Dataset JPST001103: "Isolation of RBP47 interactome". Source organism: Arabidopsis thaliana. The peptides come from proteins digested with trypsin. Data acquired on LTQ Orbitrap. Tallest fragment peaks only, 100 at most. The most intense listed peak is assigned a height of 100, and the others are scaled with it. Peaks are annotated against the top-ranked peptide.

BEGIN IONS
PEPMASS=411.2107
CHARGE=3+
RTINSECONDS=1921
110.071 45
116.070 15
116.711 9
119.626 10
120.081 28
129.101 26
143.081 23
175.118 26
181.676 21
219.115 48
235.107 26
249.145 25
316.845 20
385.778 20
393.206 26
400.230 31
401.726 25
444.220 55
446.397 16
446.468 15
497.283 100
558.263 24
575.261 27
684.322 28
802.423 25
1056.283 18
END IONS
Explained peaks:
y1: 175.118
y4: 400.230
y5: 497.283
y5^2: 249.145
y8: 802.423
y8^2: 401.726
y8-17^2: 393.206
immonium H: 110.071
Candidates, best first: {"STPGSPAHPPGAR": "90%"}
Modifications: none
Calculated monoisotopic mass: 1230.6105 Da
Matched intensity: 41%